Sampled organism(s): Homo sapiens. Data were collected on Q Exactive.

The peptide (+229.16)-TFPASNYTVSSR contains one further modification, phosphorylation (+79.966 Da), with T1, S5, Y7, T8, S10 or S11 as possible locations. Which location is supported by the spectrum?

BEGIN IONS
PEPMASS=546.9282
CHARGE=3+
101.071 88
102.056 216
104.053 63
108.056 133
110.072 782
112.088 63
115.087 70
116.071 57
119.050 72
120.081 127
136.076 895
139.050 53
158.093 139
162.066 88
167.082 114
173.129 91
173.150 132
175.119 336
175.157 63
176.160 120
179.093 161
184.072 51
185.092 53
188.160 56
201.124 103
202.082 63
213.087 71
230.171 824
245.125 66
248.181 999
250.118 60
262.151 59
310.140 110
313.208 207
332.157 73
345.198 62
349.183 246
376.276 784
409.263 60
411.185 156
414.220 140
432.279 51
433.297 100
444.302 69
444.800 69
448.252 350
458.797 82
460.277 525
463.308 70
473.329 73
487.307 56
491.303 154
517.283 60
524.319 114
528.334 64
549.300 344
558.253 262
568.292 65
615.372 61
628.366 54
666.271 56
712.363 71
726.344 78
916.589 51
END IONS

b1 at 411.185, b2 at 558.253 and b4 at 726.344: consistent with T1, not with S5. Judged by b1 at 411.185, b2 at 558.253 and b4 at 726.344, the fit is to T1 and not to Y7. When tested against b1 at 411.185, y5 at 549.300 and b2 at 558.253, the placement at T1 holds and the placement at T8 does not. Site assignment: T1 ((+229.16)-T(+79.97)FPASNYTVSSR).

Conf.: 0.99
Fragment matches:
imm R-NH3: 112.088
imm F: 120.081
imm Y: 136.076
y1-NH3: 158.093
y1: 175.119
intact tag: 230.171
y2-NH3: 245.125
y2: 262.151
y3-NH3: 332.157
y3: 349.183
b1: 411.185
y4: 448.252
b2-H3PO4: 460.277
y5: 549.300
b2: 558.253
b4-H3PO4: 628.366
y6: 712.363
b4: 726.344